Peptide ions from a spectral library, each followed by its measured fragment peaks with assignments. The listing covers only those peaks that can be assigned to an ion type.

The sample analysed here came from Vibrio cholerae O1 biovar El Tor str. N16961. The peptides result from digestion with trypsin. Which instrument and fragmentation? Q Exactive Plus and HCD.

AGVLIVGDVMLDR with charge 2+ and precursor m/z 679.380
[101.071, 2] (a2)
[175.118, 23] (y1)
[185.164, 8] (int VL-CO)
[199.179, 12] (int LI-CO)
[213.159, 7] (int VL)
[227.174, 9] (int LI)
[228.133, 59] (b3)
[270.180, 7] (int GVL)
[272.122, 2] (int VGD)
[290.143, 3] (y2)
[313.222, 27] (a4)
[341.216, 47] (b4)
[403.232, 2] (y3)
[426.303, 12] (a5)
[454.299, 14] (b5)
[534.271, 3] (y4)
[633.334, 33] (y5)
[748.364, 12] (y6)
[805.382, 79] (y7)
[904.451, 100] (y8)
[1017.534, 43] (y9)
[1130.611, 12] (y10)
Confidence: very high, 99%

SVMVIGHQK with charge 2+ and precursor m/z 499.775
[104.053, 23] (Imm-M)
[110.071, 8] (Imm-H)
[129.102, 10] (y1-H2O)
[130.086, 3] (y1-NH3)
[147.112, 6] (y1)
[159.112, 100] (a2)
[167.092, 2] (int GH-CO)
[187.107, 46] (b2)
[195.087, 4] (int GH)
[203.120, 26] (int VM-CO)
[231.115, 12] (int VM)
[257.160, 6] (y2-H2O)
[258.143, 8] (y2-NH3)
[266.123, 4] (int HQ)
[275.170, 9] (y2)
[291.670, 2] (y5^2)
[308.170, 7] (int IGH)
[318.147, 25] (b3)
[323.145, 6] (int GHQ)
[389.221, 3] (a4)
[406.724, 7] (y7^2)
[407.235, 5] (int VIGH)
[412.228, 11] (y3)
[417.215, 6] (b4)
[436.228, 8] (int IGHQ)
[451.237, 2] (y4-H2O)
[452.224, 2] (y4-NH3)
[456.259, 2] (y8^2)
[469.249, 32] (y4)
[565.309, 4] (y5-NH3)
[582.333, 64] (y5)
[664.380, 2] (y6-NH3)
[681.401, 43] (y6)
[795.419, 4] (y7-NH3)
[812.440, 68] (y7)
Confidence: very high, 99%

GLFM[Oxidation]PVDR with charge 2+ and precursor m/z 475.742
[120.080, 72] (Imm-F)
[143.117, 23] (a2)
[171.112, 13] (b2)
[175.118, 19] (y1)
[318.179, 8] (b3)
[486.265, 100] (y4)
[633.298, 15] (y5)
[716.364, 6] (y6-CH4SO)
[780.368, 7] (y6)
Confidence: very high, 99%

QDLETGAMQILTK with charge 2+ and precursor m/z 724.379
[101.071, 23] (a1)
[102.055, 18] (Imm-E)
[129.102, 41] (y1-H2O)
[130.086, 19] (y1-NH3)
[147.112, 35] (y1)
[197.128, 14] (int LT-H2O)
[215.138, 12] (int LT)
[216.097, 13] (a2)
[226.081, 23] (b2-H2O)
[227.065, 14] (b2-NH3)
[243.132, 21] (int LE)
[244.091, 58] (b2)
[248.159, 42] (y2)
[260.105, 9] (int MQ)
[339.164, 15] (b3-H2O)
[340.148, 25] (b3-NH3)
[357.175, 37] (b3)
[361.243, 40] (y3)
[468.206, 19] (b4-H2O)
[469.193, 10] (b4-NH3)
[474.327, 21] (y4)
[486.217, 10] (b4)
[602.384, 17] (y5)
[697.314, 9] (b7-H2O)
[715.371, 49] (p-H2O^2)
[733.426, 31] (y6)
[804.460, 23] (y7)
[861.483, 80] (y8)
[956.407, 16] (b9-H2O)
[962.531, 100] (y9)
[1069.495, 14] (b10-H2O)
[1073.561, 14] (y10-H2O)
[1091.574, 47] (y10)
[1204.656, 28] (y11)
[1319.684, 9] (y12)
Confidence: very high, 99%